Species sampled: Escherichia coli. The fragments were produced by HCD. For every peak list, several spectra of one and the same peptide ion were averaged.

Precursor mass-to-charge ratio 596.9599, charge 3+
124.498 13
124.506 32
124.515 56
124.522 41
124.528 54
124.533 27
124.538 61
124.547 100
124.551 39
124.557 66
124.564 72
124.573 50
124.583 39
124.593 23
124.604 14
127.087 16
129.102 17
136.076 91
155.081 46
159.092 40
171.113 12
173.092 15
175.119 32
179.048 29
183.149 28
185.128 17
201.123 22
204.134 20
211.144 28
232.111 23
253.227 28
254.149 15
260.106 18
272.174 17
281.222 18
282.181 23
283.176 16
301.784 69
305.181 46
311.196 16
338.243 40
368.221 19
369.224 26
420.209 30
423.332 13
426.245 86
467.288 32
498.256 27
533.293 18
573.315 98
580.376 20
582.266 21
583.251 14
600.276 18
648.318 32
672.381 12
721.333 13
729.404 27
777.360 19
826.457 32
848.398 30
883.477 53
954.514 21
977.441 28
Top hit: ENGLWIVEAEDIDTGK [high]
Mods: none | Calculated monoisotopic mass: 1787.8578 Da | Share of listed intensity explained: 16% | Backbone bonds with an ion: 9 of 15 | Taxon: Escherichia coli | Residues whose order the peaks leave open: E1-W5, I6-V7, G15-K16
Peak assignments:
305.181  y3
159.092  W immonium
648.318  y6
420.209  y4
848.398  y8
977.441  y9
582.266  b5-H2O
204.134  y2
777.360  y7
600.276  b5
533.293  y5
129.102  y1-H2O
583.251  b5-NH3